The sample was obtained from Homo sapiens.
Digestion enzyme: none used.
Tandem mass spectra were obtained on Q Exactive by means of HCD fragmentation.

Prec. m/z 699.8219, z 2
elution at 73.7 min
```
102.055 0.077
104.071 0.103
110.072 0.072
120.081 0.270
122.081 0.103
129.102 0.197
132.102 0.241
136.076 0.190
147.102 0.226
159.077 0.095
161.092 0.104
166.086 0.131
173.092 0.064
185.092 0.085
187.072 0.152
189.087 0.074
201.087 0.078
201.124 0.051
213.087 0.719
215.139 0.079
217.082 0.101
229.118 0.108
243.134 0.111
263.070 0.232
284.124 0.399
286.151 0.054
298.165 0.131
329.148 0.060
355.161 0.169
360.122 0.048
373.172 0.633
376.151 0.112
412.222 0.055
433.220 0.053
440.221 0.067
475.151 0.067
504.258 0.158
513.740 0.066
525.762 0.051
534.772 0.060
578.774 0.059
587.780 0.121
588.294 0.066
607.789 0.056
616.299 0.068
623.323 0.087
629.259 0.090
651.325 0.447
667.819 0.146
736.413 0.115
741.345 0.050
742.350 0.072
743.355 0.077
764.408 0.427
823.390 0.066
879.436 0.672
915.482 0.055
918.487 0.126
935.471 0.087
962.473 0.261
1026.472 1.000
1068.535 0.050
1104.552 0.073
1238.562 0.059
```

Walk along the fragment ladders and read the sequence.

Precursor m/z 699.8219 at 2+ works out to 1397.629 Da neutral mass.

The b ladder begins at 1.007 (a proton) and is read from the N-terminus:
b2 286.151: +285.144 = a gap that fits E + R, or V + W (order open)
b3 433.220: +147.069 = F
b4 504.258: +71.038 = A
b5 651.325: +147.067 = F
b6 764.408: +113.083 = L/I
b7 879.436: +115.028 = D
b8 1026.472: +147.036 = M(+15.99)
b10 1238.562: +212.090 = a gap that fits D + P (order open)
The whole peptide (MH+ - H2O) lies 142.06 above the last b ion, matching a mass that would fit A + A

That gives [285.144]FAFLDM(ox)[212.090][142.06]; these steps do not settle the rest. L is written for L/I.

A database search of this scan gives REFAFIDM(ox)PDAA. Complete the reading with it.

285.144: RE, 285.144 by calculation
212.090: PD, 212.080 by calculation
142.06: AA, 142.074 by calculation
The peptide's calculated mass is 1397.629 Da.

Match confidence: very strong
Fragment matches:
ion	m/z
imm E	102.055
imm F	120.081
DA-28 internal	159.077
y2	161.092
PD-28 internal	185.092
DA internal	187.072
ID-28 internal	201.124
PD internal	213.087
ID internal	229.118
DM(ox) internal	263.070
PDA internal	284.124
b2	286.151
y4-18	355.161
DM(ox)P internal	360.122
y4	373.172
b3	433.220
b7^2+	440.221
DM(ox)PD internal	475.151
b4	504.258
b8^2+	513.740
b5	651.325
precursor-64^2+	667.819
a6	736.413
b6	764.408
b7	879.436
b8-64	962.473
b8	1026.472
b10	1238.562